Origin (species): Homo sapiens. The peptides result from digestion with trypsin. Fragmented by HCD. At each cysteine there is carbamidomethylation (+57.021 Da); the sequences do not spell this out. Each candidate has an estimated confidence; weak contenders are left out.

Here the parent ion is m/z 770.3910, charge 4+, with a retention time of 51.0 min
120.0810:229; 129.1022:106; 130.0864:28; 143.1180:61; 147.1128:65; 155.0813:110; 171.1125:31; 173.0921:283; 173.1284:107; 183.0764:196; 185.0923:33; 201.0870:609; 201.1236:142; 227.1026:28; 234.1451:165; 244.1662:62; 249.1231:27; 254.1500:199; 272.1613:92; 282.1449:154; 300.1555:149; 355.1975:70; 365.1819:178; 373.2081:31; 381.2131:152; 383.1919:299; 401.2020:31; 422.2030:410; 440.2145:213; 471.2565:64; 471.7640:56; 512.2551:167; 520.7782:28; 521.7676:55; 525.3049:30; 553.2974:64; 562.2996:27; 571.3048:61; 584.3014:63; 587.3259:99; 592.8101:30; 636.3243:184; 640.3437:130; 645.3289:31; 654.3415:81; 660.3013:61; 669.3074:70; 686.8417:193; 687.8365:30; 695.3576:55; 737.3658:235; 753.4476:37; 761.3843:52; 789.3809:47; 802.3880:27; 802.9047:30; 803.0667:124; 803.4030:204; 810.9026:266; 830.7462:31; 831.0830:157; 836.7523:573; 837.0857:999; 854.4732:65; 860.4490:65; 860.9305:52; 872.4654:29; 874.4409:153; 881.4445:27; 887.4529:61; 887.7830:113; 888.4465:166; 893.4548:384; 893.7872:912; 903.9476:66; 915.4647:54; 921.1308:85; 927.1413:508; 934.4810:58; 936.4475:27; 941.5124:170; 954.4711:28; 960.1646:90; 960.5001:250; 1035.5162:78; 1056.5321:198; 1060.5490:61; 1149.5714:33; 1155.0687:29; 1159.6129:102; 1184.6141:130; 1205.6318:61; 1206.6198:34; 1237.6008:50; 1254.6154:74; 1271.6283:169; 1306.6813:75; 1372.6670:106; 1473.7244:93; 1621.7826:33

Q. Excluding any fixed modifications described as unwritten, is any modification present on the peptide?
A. Nope.

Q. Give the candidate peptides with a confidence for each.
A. EAVTGITVSRNGSSVFTTSQDSTLKMFSK
Probability correct: 0.99
Competing matches: -

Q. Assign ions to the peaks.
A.
ion	m/z
immonium F	120.0810
y_1-18	129.1022
y_1-17	130.0864
AV-28 internal	143.1180
y_1	147.1128
AV internal	171.1125
a_2	173.0921
VT-28 internal	173.1284
b_2-18	183.0764
b_2	201.0870
VT internal	201.1236
y_2	234.1451
FT internal	249.1231
a_3	272.1613
b_3-18	282.1449
b_3	300.1555
a_4	373.2081
y_3	381.2131
b_4-18	383.1919
b_4	401.2020
b_5-18	440.2145
y_8^2+	471.2565
y_4	512.2551
b_6-18	553.2974
b_6	571.3048
b_12-18^2+	584.3014
y_10^2+	592.8101
y_11^2+	636.3243
y_5	640.3437
b_7-18	654.3415
y_12^2+	686.8417
y_13^2+	737.3658
y_6	753.4476
y_14-17^2+	802.3880
y_22^3+	803.0667
b_16^2+	803.4030
y_14^2+	810.9026
y_23^3+	836.7523
y_23^3+ isotope	837.0857
y_7	854.4732
y_15^2+	860.4490
y_24^3+	874.4409
y_25^3+	893.4548
y_25^3+ isotope	893.7872
y_16^2+	903.9476
y_26^3+	927.1413
y_8	941.5124
y_27^3+	960.1646
y_27^3+ isotope	960.5001
y_9	1056.5321
b_23-17^2+	1155.0687
y_10	1184.6141
y_23^2+	1254.6154
y_11	1271.6283
y_12	1372.6670
y_13	1473.7244

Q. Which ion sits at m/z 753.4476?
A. m/z 753.4476 is assigned as y_6, that is, the last 6 residues (LKMFSK), charge 1+.

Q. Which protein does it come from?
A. Protein FAN (NSMAF, Q92636), residues 631 to 659.

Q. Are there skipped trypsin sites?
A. 2 found, after R10 and K25.